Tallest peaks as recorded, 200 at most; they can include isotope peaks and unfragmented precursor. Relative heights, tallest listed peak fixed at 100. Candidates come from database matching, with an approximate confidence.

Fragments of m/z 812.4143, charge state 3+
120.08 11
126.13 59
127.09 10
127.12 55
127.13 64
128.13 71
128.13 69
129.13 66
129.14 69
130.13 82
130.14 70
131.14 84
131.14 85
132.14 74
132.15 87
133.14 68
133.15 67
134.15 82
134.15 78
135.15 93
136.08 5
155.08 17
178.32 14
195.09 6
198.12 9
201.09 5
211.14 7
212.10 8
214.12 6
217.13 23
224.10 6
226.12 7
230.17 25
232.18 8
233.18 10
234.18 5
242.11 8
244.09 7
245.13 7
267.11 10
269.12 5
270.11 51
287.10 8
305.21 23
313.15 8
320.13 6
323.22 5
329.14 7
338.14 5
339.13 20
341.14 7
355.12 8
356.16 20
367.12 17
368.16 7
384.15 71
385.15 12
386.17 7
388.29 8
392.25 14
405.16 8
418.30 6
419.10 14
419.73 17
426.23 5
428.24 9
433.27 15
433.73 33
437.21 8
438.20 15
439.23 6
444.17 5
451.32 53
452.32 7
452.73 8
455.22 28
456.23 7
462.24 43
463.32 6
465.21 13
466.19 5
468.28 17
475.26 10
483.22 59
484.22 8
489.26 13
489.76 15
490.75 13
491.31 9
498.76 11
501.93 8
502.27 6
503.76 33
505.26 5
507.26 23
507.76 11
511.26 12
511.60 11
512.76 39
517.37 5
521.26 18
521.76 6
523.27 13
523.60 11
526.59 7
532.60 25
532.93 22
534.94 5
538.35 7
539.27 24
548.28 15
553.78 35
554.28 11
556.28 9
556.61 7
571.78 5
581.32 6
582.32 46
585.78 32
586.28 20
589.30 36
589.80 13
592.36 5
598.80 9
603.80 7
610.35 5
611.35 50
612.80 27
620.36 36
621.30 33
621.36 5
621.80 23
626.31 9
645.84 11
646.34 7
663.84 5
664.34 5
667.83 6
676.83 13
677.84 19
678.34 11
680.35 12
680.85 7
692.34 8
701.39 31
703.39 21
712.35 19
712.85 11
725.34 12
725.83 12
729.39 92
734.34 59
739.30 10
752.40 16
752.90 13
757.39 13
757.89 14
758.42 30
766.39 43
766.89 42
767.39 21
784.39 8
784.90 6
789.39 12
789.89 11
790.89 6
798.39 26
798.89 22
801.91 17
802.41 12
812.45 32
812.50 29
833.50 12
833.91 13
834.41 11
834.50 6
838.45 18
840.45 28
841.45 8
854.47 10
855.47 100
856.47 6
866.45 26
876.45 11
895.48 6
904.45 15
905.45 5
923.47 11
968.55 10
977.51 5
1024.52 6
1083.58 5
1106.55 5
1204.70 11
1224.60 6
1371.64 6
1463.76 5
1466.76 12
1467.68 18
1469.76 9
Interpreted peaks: 120.08 (immonium F), 126.13 (reporter ion), 127.12 (reporter ion), 127.13 (reporter ion), 128.13 (reporter ion), 128.13 (reporter ion), 129.13 (reporter ion), 129.14 (reporter ion), 130.13 (reporter ion), 130.14 (reporter ion), 131.14 (reporter ion), 131.14 (reporter ion), 132.14 (reporter ion), 132.15 (reporter ion), 133.14 (reporter ion), 133.15 (reporter ion), 134.15 (reporter ion), 134.15 (reporter ion), 135.15 (reporter ion), 136.08 (immonium Y), 195.09 (internal HG), 201.09 (internal AE), 211.14 (internal LP), 217.13 (internal PF-CO), 244.09 (internal QD), 245.13 (internal PF), 305.21 (cleaved tag), 329.14 (internal AEQ), 405.16 (internal PFC(+57.02)), 419.73 (y4-NH3²⁺), 428.24 (y4²⁺), 433.73 (b4²⁺), 444.17 (internal AEQD), 451.32 (y1), 452.32 (y1 iso1), 462.24 (b5²⁺), 468.28 (b1), 503.76 (b6-H2O²⁺), 512.76 (b6²⁺), 539.27 (b7-H2O²⁺), 548.28 (b7²⁺), 582.32 (b2), 603.80 (b8-H2O²⁺), 611.35 (y2), 612.80 (b8²⁺), 667.83 (b9-H2O²⁺), 676.83 (b9²⁺), 701.39 (a3), 725.34 (b10-H2O²⁺), 725.83 (b10-NH3²⁺), 729.39 (b3), 734.34 (b10²⁺), 758.42 (y3), 838.45 (y4-NH3), 855.47 (y4), 856.47 (y4 iso1), 866.45 (b4), 895.48 (a5), 923.47 (b5), 968.55 (y5), 1024.52 (b6), 1083.58 (y6), 1224.60 (b8), 1467.68 (b10)
Call: (+304.21)-YNFHGTAEQDLPFC(+57.02)K(+304.21) (confidence 99%)
Modifications: a TMTpro tag on the N-terminus, carbamidomethylation on C14 and a TMTpro tag on K15; Calculated mass: 2434.2237 Da; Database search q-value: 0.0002; Taxon: Homo sapiens

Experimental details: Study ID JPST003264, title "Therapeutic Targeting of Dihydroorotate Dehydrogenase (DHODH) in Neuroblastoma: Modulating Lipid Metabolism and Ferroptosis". The biological source of the sample is Homo sapiens. Sample details: strain: SK-N-BE(2)C; material: cells; medium: DMEM with 10% fetal bovine serum; mixed conditions: Regorafenib vs DMSO vehicle, DHODH shRNA knockdown vs LacZ control; fraction: fraction 7. The digesting enzyme was trypsin. Which instrument and fragmentation? Orbitrap Fusion Lumos and HCD.